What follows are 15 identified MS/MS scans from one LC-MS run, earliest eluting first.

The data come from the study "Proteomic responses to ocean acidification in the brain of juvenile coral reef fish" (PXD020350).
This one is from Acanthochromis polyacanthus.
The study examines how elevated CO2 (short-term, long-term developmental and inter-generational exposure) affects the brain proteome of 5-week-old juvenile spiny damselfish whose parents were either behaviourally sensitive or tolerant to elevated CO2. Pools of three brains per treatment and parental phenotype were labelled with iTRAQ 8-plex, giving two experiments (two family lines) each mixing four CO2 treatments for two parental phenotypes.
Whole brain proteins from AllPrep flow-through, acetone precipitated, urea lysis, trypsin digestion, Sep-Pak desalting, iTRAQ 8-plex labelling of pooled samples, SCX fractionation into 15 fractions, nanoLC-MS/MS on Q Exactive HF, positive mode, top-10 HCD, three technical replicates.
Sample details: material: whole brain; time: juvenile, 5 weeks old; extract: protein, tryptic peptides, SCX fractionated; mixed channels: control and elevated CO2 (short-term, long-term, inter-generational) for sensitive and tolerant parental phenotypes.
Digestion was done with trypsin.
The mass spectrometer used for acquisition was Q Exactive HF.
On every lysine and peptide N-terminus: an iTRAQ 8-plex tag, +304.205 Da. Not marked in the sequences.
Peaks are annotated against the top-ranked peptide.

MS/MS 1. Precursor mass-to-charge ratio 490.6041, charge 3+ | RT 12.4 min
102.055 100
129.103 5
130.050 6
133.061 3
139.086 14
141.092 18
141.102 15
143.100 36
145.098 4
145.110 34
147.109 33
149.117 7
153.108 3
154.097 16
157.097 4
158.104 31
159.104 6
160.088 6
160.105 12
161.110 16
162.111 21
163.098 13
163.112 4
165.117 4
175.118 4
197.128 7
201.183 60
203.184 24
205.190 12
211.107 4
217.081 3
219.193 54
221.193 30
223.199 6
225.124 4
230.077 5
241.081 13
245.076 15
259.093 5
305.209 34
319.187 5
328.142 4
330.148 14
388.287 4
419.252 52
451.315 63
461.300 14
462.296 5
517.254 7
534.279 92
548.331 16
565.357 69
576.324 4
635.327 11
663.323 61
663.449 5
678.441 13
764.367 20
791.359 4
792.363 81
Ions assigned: {"102.055": "immonium E", "534.279": "b2+", "792.363": "b4+", "565.357": "y2+", "451.315": "y1+", "663.323": "b3+", "419.252": "b1+", "305.209": "intact tag", "764.367": "a4+", "548.331": "y2-NH3+", "678.441": "y3+", "635.327": "a3+", "517.254": "b2-NH3+"}
Assignment: NDEELNK (99%)
Calculated mass: 1468.7983 Da
Precursor mass error: -5.3 ppm
Matched intensity: 50%
Bond coverage: 6 of 6
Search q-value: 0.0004

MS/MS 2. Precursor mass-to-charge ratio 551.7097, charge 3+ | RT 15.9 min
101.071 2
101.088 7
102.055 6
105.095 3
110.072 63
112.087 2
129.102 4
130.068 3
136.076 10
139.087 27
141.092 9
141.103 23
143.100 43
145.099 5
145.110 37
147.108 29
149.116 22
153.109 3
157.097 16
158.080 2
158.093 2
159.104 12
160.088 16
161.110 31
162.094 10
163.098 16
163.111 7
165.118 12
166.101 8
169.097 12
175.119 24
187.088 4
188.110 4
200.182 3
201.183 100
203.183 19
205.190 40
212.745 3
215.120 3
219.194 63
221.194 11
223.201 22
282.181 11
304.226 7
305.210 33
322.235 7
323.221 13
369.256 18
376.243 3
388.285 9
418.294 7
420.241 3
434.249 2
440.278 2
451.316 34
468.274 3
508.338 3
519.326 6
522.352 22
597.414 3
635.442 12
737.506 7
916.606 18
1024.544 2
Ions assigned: {"451.316": "y1+", "305.210": "intact tag", "522.352": "y2+", "916.606": "y6+", "369.256": "b1++", "635.442": "y3+", "737.506": "b1+"}
Assignment: KPALIAK (90%)
Calculated mass: 1652.1117 Da
Precursor mass error: -2.7 ppm
Matched intensity: 15%
Bond coverage: 4 of 6
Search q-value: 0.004

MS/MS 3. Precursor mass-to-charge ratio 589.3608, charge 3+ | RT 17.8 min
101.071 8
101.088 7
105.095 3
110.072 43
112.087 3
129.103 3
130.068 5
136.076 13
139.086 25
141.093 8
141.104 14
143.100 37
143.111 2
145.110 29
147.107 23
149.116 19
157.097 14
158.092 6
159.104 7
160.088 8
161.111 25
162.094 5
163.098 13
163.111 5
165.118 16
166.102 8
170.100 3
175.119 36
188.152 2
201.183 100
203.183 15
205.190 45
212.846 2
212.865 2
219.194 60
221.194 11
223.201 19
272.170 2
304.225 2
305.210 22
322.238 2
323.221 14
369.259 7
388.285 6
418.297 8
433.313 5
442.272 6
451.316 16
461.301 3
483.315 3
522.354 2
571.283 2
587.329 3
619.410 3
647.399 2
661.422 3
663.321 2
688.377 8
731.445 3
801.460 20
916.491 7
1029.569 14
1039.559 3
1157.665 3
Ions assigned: {"175.119": "y1+", "801.460": "y7+", "1029.569": "y9+", "101.071": "immonium Q", "688.377": "y6+", "369.259": "b1++", "916.491": "y8+", "158.092": "y1-NH3+", "112.087": "immonium R-NH3", "587.329": "y5+", "483.315": "b3++", "647.399": "b6++"}
Assignment: KLDLTNVQAR (90%)
Calculated mass: 1765.0671 Da
Precursor mass error: -3.7 ppm
Matched intensity: 14%
Bond coverage: 7 of 9
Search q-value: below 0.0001

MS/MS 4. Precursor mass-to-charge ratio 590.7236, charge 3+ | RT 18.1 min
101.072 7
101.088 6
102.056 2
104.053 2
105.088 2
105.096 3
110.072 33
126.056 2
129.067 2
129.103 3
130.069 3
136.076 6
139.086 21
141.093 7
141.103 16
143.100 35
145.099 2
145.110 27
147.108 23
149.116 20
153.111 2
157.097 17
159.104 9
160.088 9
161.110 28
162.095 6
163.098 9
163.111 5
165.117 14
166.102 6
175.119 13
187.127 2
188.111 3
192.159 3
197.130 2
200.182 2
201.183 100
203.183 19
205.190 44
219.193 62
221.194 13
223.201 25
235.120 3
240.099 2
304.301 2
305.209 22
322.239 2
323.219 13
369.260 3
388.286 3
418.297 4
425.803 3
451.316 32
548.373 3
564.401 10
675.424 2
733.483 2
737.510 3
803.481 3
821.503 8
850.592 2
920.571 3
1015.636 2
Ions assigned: {"451.316": "y1+", "564.401": "y2+", "821.503": "y4+", "101.072": "immonium Q", "369.260": "b1++", "803.481": "y4-H2O+", "737.510": "b1+", "425.803": "b2++", "920.571": "y5+", "102.056": "immonium E", "850.592": "b2+", "1015.636": "y6-H2O+", "675.424": "y3-NH3+"}
Assignment: KLVEQLK (90%)
Calculated mass: 1769.1543 Da
Precursor mass error: -3.0 ppm
Matched intensity: 11%
Bond coverage: 5 of 6
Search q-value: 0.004

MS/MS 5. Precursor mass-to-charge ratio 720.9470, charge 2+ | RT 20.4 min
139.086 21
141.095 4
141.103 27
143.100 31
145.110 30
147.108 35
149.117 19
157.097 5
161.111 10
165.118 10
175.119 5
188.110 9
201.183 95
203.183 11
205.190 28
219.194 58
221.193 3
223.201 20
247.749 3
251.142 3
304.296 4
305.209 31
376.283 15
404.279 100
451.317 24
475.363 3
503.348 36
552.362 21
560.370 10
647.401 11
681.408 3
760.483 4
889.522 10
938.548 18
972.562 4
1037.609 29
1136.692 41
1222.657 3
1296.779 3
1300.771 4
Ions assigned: {"404.279": "b1+", "503.348": "b2+", "305.209": "intact tag", "1037.609": "y7+", "451.317": "y1+", "552.362": "y2+", "938.548": "y6+", "376.283": "a1+", "647.401": "b4+", "560.370": "b3+", "889.522": "b6+", "972.562": "b7-H2O+", "760.483": "b5+", "681.408": "y3+"}
Assignment: VVGSLETK (99%)
Calculated mass: 1439.8809 Da
Precursor mass error: -1.0 ppm
Matched intensity: 40%
Bond coverage: 7 of 7
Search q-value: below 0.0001
Protein's organism: Acanthochromis polyacanthus

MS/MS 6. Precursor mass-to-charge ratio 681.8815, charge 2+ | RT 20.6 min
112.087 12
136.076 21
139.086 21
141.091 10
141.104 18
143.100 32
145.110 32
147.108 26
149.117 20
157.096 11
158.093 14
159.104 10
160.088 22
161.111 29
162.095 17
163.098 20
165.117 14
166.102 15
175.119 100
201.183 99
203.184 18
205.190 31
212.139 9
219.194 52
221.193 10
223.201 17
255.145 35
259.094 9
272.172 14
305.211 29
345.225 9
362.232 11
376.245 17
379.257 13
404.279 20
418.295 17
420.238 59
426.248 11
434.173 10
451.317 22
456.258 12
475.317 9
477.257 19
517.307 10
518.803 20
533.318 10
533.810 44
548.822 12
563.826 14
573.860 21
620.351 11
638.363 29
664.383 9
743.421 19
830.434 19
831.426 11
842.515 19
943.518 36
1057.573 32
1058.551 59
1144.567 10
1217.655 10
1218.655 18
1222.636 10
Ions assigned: {"175.119": "y1+", "420.238": "b1+", "943.518": "y9+", "305.211": "intact tag", "830.434": "y8+", "158.093": "y1-NH3+", "112.087": "immonium R-NH3", "620.351": "b3+", "533.318": "b2+", "517.307": "y5+"}
Assignment: DISPESLAAR (98%)
Calculated mass: 1361.7457 Da
Precursor mass error: +2.0 ppm
Matched intensity: 21%
Bond coverage: 5 of 9
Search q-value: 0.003

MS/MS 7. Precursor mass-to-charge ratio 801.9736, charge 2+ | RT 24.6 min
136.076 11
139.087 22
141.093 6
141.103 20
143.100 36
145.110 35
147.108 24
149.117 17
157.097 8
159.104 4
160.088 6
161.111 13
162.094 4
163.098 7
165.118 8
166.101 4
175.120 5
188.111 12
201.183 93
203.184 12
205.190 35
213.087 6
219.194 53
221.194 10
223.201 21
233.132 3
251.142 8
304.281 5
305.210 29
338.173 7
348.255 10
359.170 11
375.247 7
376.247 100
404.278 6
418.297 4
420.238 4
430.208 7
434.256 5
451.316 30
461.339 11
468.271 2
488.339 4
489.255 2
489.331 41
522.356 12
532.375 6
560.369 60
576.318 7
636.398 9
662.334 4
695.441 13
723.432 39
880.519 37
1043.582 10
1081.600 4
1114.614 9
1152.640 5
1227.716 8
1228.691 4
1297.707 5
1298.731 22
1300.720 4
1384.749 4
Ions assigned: {"376.247": "b1+", "560.369": "b3+", "489.331": "b2+", "723.432": "b4+", "880.519": "y5+", "451.316": "y1+", "305.210": "intact tag", "695.441": "a4+", "522.356": "y2+", "461.339": "a2+", "136.076": "immonium Y", "359.170": "int. PFN", "1043.582": "y6+", "348.255": "a1+", "1114.614": "y7+", "636.398": "y3+", "1227.716": "y8+", "430.208": "int. PFNA", "532.375": "a3+", "1152.640": "b8+", "1081.600": "b7+"}
Assignment: AIAYPFNAK (99%)
Calculated mass: 1601.9391 Da
Precursor mass error: -4.0 ppm
Matched intensity: 45%
Bond coverage: 7 of 8
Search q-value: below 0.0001

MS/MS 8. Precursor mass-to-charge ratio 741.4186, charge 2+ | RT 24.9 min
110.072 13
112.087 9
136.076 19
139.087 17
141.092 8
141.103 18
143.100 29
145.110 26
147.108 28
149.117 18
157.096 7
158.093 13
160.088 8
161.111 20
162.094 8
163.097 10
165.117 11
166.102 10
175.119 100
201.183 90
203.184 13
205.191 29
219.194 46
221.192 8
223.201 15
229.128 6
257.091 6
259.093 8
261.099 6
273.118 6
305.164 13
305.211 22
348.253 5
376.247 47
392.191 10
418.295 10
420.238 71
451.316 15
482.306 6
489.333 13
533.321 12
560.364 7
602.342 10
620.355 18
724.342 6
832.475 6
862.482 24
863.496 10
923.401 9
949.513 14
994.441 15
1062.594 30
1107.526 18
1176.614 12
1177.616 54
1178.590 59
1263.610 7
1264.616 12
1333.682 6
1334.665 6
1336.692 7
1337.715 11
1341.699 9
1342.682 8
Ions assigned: {"175.119": "y1+", "420.238": "b1+", "1062.594": "y10+", "862.482": "y8+", "305.211": "intact tag", "136.076": "immonium Y", "620.355": "b3+", "949.513": "y9+", "158.093": "y1-NH3+", "533.321": "b2+", "602.342": "b3-H2O+", "392.191": "y3-NH3+", "112.087": "immonium R-NH3", "229.128": "y2-NH3+"}
Assignment: DLSPLATAYAR (90%)
Calculated mass: 1480.8192 Da
Precursor mass error: +2.3 ppm
Matched intensity: 30%
Bond coverage: 4 of 10
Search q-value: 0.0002

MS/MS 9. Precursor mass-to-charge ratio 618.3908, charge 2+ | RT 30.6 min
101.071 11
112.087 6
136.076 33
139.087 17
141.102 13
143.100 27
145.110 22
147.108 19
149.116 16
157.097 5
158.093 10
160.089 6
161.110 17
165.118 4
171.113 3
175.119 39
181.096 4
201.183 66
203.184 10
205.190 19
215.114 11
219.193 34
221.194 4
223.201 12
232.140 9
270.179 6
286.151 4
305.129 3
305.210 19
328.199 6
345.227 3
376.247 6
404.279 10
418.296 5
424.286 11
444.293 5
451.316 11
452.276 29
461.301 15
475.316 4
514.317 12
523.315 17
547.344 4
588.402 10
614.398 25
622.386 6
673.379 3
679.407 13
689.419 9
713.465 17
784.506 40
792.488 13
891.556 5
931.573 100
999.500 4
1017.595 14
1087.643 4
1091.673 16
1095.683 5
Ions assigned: {"784.506": "y8+", "175.119": "y1+", "452.276": "b1+", "614.398": "y6+", "305.210": "intact tag", "523.315": "b2+", "713.465": "y7+", "679.407": "b4+", "792.488": "b5+", "215.114": "y2-NH3+", "424.286": "a1+", "158.093": "y1-NH3+", "232.140": "y2+", "622.386": "b3+", "112.087": "immonium R-NH3", "270.179": "int. VGI", "328.199": "y3-NH3+", "891.556": "b6+", "444.293": "y4+", "345.227": "y3+"}
Assignment: FAVGIVIGR (99%)
Calculated mass: 1234.7704 Da
Precursor mass error: -2.7 ppm
Matched intensity: 33%
Bond coverage: 8 of 8
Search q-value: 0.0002

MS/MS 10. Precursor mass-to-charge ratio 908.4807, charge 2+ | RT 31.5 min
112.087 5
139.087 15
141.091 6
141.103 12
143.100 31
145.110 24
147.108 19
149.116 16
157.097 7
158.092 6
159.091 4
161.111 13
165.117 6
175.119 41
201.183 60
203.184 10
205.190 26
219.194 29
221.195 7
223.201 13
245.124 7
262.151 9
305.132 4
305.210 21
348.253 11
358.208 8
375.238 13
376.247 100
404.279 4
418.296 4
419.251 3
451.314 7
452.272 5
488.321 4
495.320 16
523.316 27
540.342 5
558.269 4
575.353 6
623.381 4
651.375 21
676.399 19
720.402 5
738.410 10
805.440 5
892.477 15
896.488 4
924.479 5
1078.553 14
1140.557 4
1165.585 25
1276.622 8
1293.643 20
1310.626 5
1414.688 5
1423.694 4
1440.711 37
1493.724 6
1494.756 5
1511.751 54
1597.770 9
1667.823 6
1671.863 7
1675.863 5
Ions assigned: {"376.247": "b1+", "175.119": "y1+", "1440.711": "y12+", "523.316": "b2+", "1165.585": "y10+", "651.375": "b3+", "305.210": "intact tag", "1293.643": "y11+", "676.399": "y6+", "495.320": "a2+", "892.477": "y8+", "1078.553": "y9+", "375.238": "y3+", "348.253": "a1+", "738.410": "b4+", "262.151": "y2+", "1276.622": "y11-NH3+", "358.208": "y3-NH3+", "245.124": "y2-NH3+", "575.353": "y5+", "158.092": "y1-NH3+", "924.479": "b5+", "720.402": "b4-H2O+", "805.440": "y7+", "1310.626": "b9-H2O+", "112.087": "immonium R-NH3", "623.381": "a3+", "1423.694": "b10-H2O+", "1140.557": "b7+", "488.321": "y4+", "159.091": "immonium W", "896.488": "a5+"}
Assignment: AFQSWSETSILSR (99%)
Calculated mass: 1814.9470 Da
Precursor mass error: -0.1 ppm
Matched intensity: 53%
Bond coverage: 12 of 12
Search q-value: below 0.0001
Protein's organism: Acanthochromis polyacanthus

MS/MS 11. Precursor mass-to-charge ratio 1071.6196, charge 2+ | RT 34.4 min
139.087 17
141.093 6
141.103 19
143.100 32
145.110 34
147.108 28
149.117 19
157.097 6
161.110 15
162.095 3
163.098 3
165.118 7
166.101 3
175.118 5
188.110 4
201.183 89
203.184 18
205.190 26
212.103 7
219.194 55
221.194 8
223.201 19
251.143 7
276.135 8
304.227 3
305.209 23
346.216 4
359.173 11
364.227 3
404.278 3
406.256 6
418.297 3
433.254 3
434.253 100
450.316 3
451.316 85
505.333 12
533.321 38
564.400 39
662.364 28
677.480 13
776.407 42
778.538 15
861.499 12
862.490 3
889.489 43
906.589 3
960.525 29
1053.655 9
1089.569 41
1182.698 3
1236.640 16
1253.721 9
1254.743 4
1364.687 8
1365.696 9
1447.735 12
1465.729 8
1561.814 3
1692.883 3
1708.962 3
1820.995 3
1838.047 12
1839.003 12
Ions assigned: {"434.253": "b1+", "451.316": "y1+", "889.489": "b5+", "776.407": "b4+", "1089.569": "b7+", "564.400": "y2+", "533.321": "b2+", "960.525": "b6+", "662.364": "b3+", "305.209": "intact tag", "1236.640": "b8+", "778.538": "y4+", "677.480": "y3+", "861.499": "a5+", "1447.735": "b10-H2O+", "1053.655": "y6+", "1253.721": "y8+", "1365.696": "b9+ iso1", "1364.687": "b9+", "1465.729": "b10+", "276.135": "int. FQ", "406.256": "a1+", "906.589": "y5+", "1708.962": "y12+", "1182.698": "y7+"}
Assignment: EVENLAEFQTILK (99%)
Calculated mass: 2141.2193 Da
Precursor mass error: +2.5 ppm
Matched intensity: 54%
Bond coverage: 12 of 12
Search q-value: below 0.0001
Protein's organism: Acanthochromis polyacanthus

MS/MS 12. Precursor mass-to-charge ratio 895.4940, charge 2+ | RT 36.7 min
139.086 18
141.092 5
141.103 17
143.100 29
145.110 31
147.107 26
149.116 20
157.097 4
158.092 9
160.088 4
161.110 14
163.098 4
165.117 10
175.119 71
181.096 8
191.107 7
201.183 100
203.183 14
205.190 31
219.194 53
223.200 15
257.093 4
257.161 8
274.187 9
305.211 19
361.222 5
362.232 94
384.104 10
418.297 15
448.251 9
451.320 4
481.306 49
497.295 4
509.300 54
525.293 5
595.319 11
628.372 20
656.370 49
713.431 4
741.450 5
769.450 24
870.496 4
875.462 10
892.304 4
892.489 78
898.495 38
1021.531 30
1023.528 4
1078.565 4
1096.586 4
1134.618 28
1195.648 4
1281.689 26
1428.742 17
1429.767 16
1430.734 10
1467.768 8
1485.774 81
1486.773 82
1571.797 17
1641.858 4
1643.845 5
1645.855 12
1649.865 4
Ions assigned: {"362.232": "b1+", "892.489": "y8+", "175.119": "y1+", "509.300": "b2+", "656.370": "b3+", "481.306": "a2+", "898.495": "b5+", "1021.531": "y9+", "1134.618": "y10+", "1281.689": "y11+", "769.450": "b4+", "628.372": "a3+", "305.211": "intact tag", "1428.742": "y12+", "1429.767": "b10+", "595.319": "y5+", "875.462": "y8-NH3+", "274.187": "y2+", "448.251": "y4+", "158.092": "y1-NH3+", "257.161": "y2-NH3+", "361.222": "y3+", "1096.586": "b7+", "1195.648": "b8+", "870.496": "a5+"}
Assignment: GFFIEPTVFSSVR (99%)
Calculated mass: 1788.9717 Da
Precursor mass error: +1.0 ppm
Matched intensity: 50%
Bond coverage: 11 of 12
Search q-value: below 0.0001

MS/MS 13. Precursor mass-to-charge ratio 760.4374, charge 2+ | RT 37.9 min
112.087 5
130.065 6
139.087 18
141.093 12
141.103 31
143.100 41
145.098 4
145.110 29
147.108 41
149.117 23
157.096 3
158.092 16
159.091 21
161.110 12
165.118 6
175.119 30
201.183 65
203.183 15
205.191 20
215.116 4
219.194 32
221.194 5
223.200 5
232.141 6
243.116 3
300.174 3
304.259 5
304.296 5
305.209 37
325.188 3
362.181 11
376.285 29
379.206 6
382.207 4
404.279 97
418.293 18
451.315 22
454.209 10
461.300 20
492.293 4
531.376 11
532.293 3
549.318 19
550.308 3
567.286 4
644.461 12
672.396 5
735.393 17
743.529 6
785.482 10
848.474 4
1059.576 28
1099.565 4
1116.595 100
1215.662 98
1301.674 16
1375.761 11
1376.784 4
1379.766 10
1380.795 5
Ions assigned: {"1116.595": "y10+", "404.279": "b1+", "175.119": "y1+", "376.285": "a1+", "1059.576": "y9+", "159.091": "immonium W", "461.300": "b2+", "549.318": "y5+", "735.393": "y6+", "158.092": "y1-NH3+", "362.181": "y3-NH3+", "785.482": "b5+", "379.206": "y3+", "232.141": "y2+", "112.087": "immonium R-NH3", "672.396": "b4+", "215.116": "y2-NH3+", "382.207": "int. GPNL", "848.474": "y7+", "1099.565": "y10-NH3+", "492.293": "y4+", "325.188": "int. PNL", "532.293": "y5-NH3+"}
Assignment: VGPNLWGLFGR (99%)
Calculated mass: 1518.8614 Da
Precursor mass error: -0.7 ppm
Matched intensity: 40%
Bond coverage: 9 of 10
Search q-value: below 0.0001

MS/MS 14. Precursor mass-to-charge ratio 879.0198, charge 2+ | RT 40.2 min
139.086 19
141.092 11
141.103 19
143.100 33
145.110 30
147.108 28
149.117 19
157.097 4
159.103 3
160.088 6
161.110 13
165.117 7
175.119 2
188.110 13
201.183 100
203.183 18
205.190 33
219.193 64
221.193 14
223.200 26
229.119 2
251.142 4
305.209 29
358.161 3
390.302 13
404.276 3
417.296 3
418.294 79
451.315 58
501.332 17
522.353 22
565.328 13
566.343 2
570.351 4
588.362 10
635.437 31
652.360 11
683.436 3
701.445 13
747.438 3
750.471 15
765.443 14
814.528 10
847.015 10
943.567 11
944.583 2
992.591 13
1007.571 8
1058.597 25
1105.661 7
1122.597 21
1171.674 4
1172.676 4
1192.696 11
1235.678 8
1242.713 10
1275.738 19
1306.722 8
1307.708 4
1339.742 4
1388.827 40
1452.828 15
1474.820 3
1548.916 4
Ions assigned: {"418.294": "b1+", "451.315": "y1+", "635.437": "y3+", "305.209": "intact tag", "1058.597": "b7-CH4SO+", "522.353": "y2+", "1122.597": "b7+", "1275.738": "y9-CH4SO+", "501.332": "b2-CH4SO+", "750.471": "y4+", "765.443": "b4+", "992.591": "y6+", "390.302": "a1+", "565.328": "b2+", "701.445": "b4-CH4SO+", "652.360": "b3+", "1192.696": "y8+", "943.567": "b6-CH4SO+", "588.362": "b3-CH4SO+", "814.528": "b5-CH4SO+", "1242.713": "b9-CH4SO+", "847.015": "parent-CH4SO++", "1007.571": "b6+", "1235.678": "b8+", "1306.722": "b9+", "1105.661": "y7+", "1339.742": "y9+", "1172.676": "b8-CH4SO+ iso1", "1171.674": "b8-CH4SO+", "747.438": "b4-H2O+", "358.161": "int. LED"}
Assignment: LM[Oxidation]SLLEDLAK (99%)
Calculated mass: 1756.0266 Da
Precursor mass error: -0.9 ppm
Matched intensity: 48%
Bond coverage: 8 of 9
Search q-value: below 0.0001
Protein's organism: Acanthochromis polyacanthus

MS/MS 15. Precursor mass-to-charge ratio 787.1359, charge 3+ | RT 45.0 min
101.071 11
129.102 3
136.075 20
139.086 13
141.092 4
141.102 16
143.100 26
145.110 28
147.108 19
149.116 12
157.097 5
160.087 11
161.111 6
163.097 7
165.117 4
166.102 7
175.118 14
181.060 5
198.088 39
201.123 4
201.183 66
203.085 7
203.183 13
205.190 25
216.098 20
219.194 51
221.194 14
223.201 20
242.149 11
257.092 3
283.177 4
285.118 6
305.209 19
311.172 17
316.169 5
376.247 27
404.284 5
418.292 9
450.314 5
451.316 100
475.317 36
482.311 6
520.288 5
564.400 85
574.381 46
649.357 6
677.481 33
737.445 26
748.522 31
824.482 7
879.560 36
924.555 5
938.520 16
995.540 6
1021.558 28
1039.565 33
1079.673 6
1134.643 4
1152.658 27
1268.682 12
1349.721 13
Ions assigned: {"451.316": "y1+", "564.400": "y2+", "574.381": "b3+", "198.088": "int. NT-H2O", "475.317": "b2+", "879.560": "y5+", "677.481": "y3+", "1039.565": "b7+", "748.522": "y4+", "1021.558": "b7-H2O+", "1152.658": "b8+", "376.247": "b1+", "737.445": "b4+", "136.075": "immonium Y", "216.098": "int. NT", "305.209": "intact tag", "938.520": "b6+", "1349.721": "b10-H2O+", "242.149": "int. IQ", "101.071": "immonium Q", "824.482": "b5+", "203.085": "int. MA", "1079.673": "y7+", "316.169": "int. IMA", "1134.643": "b8-H2O+", "201.123": "int. SI"}
Assignment: AVVYSNTIQSIMAIIK (99%)
Calculated mass: 2358.3806 Da
Precursor mass error: +2.2 ppm
Matched intensity: 60%
Bond coverage: 14 of 15
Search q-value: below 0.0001
Protein's organism: Acanthochromis polyacanthus